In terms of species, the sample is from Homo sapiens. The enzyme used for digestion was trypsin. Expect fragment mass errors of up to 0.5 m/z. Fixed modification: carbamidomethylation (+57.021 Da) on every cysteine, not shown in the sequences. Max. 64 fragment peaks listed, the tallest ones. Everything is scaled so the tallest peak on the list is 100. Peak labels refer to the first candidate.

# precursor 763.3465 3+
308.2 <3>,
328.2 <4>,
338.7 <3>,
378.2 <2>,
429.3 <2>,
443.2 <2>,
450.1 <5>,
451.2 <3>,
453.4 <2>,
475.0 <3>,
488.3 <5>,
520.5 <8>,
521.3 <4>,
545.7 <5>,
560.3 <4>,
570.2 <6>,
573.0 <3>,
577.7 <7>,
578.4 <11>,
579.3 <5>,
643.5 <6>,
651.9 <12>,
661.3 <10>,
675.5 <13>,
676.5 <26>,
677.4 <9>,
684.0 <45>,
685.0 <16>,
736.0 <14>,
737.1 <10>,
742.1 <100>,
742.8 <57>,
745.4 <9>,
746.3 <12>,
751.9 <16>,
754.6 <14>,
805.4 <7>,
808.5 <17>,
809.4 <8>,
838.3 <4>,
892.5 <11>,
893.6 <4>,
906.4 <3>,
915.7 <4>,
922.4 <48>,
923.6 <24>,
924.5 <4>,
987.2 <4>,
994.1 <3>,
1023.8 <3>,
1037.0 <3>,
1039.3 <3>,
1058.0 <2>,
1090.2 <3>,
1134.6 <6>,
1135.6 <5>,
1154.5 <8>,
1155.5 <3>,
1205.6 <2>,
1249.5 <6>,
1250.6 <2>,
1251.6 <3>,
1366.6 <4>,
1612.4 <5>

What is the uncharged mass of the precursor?
The calculation (m/z − 1.00728) × 3 returns 2287.018 Da.

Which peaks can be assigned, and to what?
ion	m/z
y5	676.5
y5 2+	338.7
y6 +E	805.4
y7 +S	892.5
y8 2+ +M(ox)	520.5
y9 +D	1154.5
y9 2+	577.7
y11 +PD	1366.6
y11 2+	684.0
b5	560.3
b6 +T	661.3
b7 +F	808.5
b8 +N	922.4
b10 +PD	1134.6
b11 +D	1249.5
b13 2+ +M(ox)S	742.1
y10-H2O	1251.6
y15-H2O 2+	906.4
y5 isotope	677.4
b7 isotope	809.4
y7 isotope	893.6
b8 isotope	923.6
b10 isotope	1135.6
y9 isotope	1155.5
b11 isotope	1250.6

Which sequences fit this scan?
RSQSTTFNPDDM(ox)SEPEFKR (very high, 99%)

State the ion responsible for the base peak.
m/z 742.1 represents b13 2+, namely the first 13 residues (RSQSTTFNPDDMS), charge 2+.